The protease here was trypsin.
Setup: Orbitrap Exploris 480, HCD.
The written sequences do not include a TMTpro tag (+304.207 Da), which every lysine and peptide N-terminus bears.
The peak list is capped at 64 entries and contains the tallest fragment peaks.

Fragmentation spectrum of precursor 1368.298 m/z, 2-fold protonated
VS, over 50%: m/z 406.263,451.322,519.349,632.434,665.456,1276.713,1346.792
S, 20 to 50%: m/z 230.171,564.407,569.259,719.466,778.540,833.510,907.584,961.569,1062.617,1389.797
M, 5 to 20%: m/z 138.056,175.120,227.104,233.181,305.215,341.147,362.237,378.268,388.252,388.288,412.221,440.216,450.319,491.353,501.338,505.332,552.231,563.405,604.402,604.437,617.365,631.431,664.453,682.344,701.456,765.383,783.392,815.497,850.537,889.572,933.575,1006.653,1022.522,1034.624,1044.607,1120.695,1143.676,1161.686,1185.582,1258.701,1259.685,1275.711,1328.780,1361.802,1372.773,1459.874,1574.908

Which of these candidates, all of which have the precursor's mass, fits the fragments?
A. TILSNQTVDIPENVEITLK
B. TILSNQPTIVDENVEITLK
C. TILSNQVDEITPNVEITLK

Option A. b and y ions that find a matching peak: 20 for A, 13 for B and 13 for C.

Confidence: firm, 99%
Explained peaks: 451.322 is y1, 564.407 is y2, 665.456 is y3, 778.540 is y4, 907.584 is y5, 1006.653 is y6, 1120.695 is y7, 1346.792 is y9, 1459.874 is y10, 1574.908 is y11, 406.263 is b1, 519.349 is b2, 632.434 is b3, 719.466 is b4, 833.510 is b5, 961.569 is b6, 1062.617 is b7, 1161.686 is b8, 1276.713 is b9, 1389.797 is b10, 889.572 is y5-H2O, 1328.780 is y9-H2O, 501.338 is b2-H2O, 701.456 is b4-H2O, 815.497 is b5-H2O, 1044.607 is b7-H2O, 1143.676 is b8-H2O, 1258.701 is b9-H2O, 1259.685 is b9-NH3, 1372.773 is b10-NH3, 378.268 is a1, 491.353 is a2, 604.437 is a3, 933.575 is a6, 1034.624 is a7, 1361.802 is a10, 227.104 is PE internal, 341.147 is PEN internal, 440.216 is PENV internal, 569.259 is PENVE internal, 682.344 is PENVEI internal, 305.215 is whole tag